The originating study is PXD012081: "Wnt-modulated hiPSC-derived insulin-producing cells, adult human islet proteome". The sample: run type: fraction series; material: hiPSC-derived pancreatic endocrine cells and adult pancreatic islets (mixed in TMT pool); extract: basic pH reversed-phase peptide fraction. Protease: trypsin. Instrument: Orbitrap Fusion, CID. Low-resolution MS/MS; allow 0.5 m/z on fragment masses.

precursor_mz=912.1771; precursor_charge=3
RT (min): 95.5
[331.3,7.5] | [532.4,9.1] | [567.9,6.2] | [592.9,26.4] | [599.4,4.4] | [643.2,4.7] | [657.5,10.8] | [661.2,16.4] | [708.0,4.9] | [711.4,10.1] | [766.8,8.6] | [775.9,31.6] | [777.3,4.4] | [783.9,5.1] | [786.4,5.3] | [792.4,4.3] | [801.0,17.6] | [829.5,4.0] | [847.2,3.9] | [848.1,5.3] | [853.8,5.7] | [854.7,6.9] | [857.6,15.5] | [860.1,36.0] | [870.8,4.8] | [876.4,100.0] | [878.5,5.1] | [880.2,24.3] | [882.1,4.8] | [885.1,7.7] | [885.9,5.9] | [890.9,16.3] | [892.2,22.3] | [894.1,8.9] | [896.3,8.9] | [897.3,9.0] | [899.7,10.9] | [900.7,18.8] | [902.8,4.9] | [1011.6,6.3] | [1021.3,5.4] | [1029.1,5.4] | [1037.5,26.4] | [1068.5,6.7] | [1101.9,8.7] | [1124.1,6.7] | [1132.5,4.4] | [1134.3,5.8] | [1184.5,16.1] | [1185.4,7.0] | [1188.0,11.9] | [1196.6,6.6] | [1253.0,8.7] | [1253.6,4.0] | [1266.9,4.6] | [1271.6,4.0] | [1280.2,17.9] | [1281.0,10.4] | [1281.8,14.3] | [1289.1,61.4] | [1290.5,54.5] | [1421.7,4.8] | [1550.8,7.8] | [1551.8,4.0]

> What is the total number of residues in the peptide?
The peptide has 18 residues.

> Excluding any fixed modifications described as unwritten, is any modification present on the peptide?
Yes, namely a TMT 6/10/11-plex tag on the N-terminus, a TMT 6/10/11-plex tag on K5 and a TMT 6/10/11-plex tag on K17.

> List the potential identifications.
[TMT6plex]-LQQLK[TMT6plex]DETGELSSADEK[TMT6plex]R (99%)

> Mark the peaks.
775.9: y12²⁺; 1037.5: b15²⁺; 592.9: b6²⁺; 892.2: b12-H2O²⁺ or b12-NH3²⁺; 900.7: b12²⁺; 801.0: b10²⁺; 661.2: y3; 1184.5: b6; 857.6: b11²⁺; 1188.0: y17-NH3²⁺ or y17-H2O²⁺; 657.5: b7²⁺; 711.4: y11²⁺; 532.4: y2; 1101.9: b16²⁺; 766.8: y12-H2O²⁺; 1550.8: y12; 331.3: y3²⁺; 1185.4: b6+i; 1068.5: y15²⁺; 1196.6: y17²⁺; 567.9: y8²⁺; 1134.3: y8; 1021.3: y7; 708.0: b8²⁺; 1421.7: y11; 643.2: y3-H2O; 1132.5: y16²⁺; 599.4: b3; 1271.6: b17-H2O²⁺; 829.5: y5-H2O; 1551.8: y12+i; 847.2: y5

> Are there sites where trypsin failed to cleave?
Cleavage did not occur after K5 and K17; the total is 2.

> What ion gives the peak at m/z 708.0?
m/z 708.0 is identified as b8²⁺, representing the first 8 residues (LQQLKDET), charge 2+.

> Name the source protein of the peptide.
Regulator of nonsense transcripts 1 (UPF1, Q92900), residues 588 to 605.